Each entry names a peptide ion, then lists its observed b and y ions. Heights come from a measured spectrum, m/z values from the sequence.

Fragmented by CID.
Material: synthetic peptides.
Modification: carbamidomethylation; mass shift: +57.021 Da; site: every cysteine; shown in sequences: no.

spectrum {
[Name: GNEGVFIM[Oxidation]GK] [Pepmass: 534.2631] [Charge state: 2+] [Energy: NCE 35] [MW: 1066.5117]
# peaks
(172.072,5.0) (b(2))
(204.134,5.0) (y(2))
(301.114,9.0) (b(3))
(351.170,19.0) (y(3))
(358.136,3.0) (b(4))
(448.731,7.0) (y(8)(2+))
(457.204,25.0) (b(5))
(464.254,21.0) (y(4))
(505.752,2.0) (y(9)(2+))
(604.273,4.0) (b(6))
(611.322,100.0) (y(5))
(710.391,11.0) (y(6))
(717.357,5.0) (b(7))
(767.412,35.0) (y(7))
(864.392,5.0) (b(8))
(896.455,10.0) (y(8))
}

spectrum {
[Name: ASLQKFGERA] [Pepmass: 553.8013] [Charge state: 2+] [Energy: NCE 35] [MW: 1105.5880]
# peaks
(246.156,8.0) (y(2))
(272.160,4.0) (b(3))
(290.148,1.0) (y(5)(2+))
(338.195,4.0) (b(6)(2+))
(354.195,6.0) (y(6)(2+))
(375.199,6.0) (y(3))
(400.219,15.0) (b(4))
(418.225,7.0) (y(7)(2+))
(431.227,4.0) (b(8)(2+))
(432.220,47.0) (y(4))
(474.767,51.0) (y(8)(2+))
(509.277,36.0) (b(9)(2+))
(518.283,88.0) (y(9)(2+))
(528.314,14.0) (b(5))
(579.289,100.0) (y(5))
(675.382,21.0) (b(6))
(707.383,65.0) (y(6))
(732.404,4.0) (b(7))
(835.442,24.0) (y(7))
(861.446,7.0) (b(8))
(948.526,3.0) (y(8))
}

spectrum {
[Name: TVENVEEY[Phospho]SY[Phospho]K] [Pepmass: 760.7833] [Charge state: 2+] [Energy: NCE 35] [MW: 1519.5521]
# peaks
(330.166,18.0) (b(3))
(390.142,21.0) (y(2))
(425.127,7.0) (y(5)(2+))
(444.209,18.0) (b(4))
(477.174,25.0) (y(3))
(489.648,9.0) (y(6)(2+))
(539.182,7.0) (y(7)(2+))
(543.277,100.0) (b(5))
(596.204,25.0) (y(8)(2+))
(660.725,100.0) (y(9)(2+))
(672.320,18.0) (b(6))
(710.259,13.0) (y(10)(2+))
(720.204,61.0) (y(4))
(801.362,12.0) (b(7))
(849.247,21.0) (y(5))
(978.289,47.0) (y(6))
(1044.392,7.0) (b(8))
(1077.358,36.0) (y(7))
(1131.424,6.0) (b(9))
(1191.401,66.0) (y(8))
(1320.443,32.0) (y(9))
(1374.454,6.0) (b(10))
}

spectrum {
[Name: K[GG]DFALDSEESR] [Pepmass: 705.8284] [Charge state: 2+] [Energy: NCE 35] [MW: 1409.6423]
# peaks
(262.151,21.0) (y(2))
(358.172,36.0) (b(2))
(391.194,13.0) (y(3))
(402.698,1.0) (b(6)(2+))
(446.214,6.0) (b(7)(2+))
(505.241,34.0) (b(3))
(520.236,12.0) (y(4))
(527.246,2.0) (y(9)(2+))
(575.257,3.0) (b(9)(2+))
(576.278,34.0) (b(4))
(607.268,81.0) (y(5))
(618.773,1.0) (b(10)(2+))
(689.362,49.0) (b(5))
(722.295,100.0) (y(6))
(804.389,31.0) (b(6))
(835.379,96.0) (y(7))
(891.421,6.0) (b(7))
(906.416,80.0) (y(8))
(1020.463,8.0) (b(8))
(1053.485,99.0) (y(9))
(1149.506,16.0) (b(9))
(1168.512,15.0) (y(10))
(1236.538,3.0) (b(10))
}

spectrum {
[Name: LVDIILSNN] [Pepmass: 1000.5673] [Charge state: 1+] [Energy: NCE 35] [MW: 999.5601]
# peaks
(328.187,3.0) (b(3))
(334.136,2.0) (y(3))
(441.271,6.0) (b(4))
(447.220,10.0) (y(4))
(554.355,35.0) (b(5))
(560.304,11.0) (y(5))
(667.439,50.0) (b(6))
(673.388,2.0) (y(6))
(754.471,35.0) (b(7))
(788.415,8.0) (y(7))
(868.514,100.0) (b(8))
}

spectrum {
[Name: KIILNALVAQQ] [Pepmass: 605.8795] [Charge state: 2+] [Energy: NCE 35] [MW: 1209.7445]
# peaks
(242.186,1.0) (b(2))
(275.135,9.0) (y(2))
(346.172,35.0) (y(3))
(355.270,7.0) (b(3))
(433.297,3.0) (b(8)(2+))
(445.241,16.0) (y(4))
(468.354,13.0) (b(4))
(532.845,6.0) (b(10)(2+))
(558.325,9.0) (y(5))
(582.397,6.0) (b(5))
(629.362,7.0) (y(6))
(653.434,10.0) (b(6))
(743.405,8.0) (y(7))
(766.519,29.0) (b(7))
(856.489,11.0) (y(8))
(865.587,100.0) (b(8))
(936.624,32.0) (b(9))
(969.573,3.0) (y(9))
(1064.683,41.0) (b(10))
}

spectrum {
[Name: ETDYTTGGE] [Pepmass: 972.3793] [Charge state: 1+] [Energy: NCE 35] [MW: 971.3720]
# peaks
(363.151,13.0) (y(4))
(464.199,35.0) (y(5))
(509.188,6.0) (b(4))
(610.235,30.0) (b(5))
(627.262,15.0) (y(6))
(711.283,41.0) (b(6))
(742.289,21.0) (y(7))
(768.305,34.0) (b(7))
(825.326,100.0) (b(8))
(843.337,38.0) (y(8))
}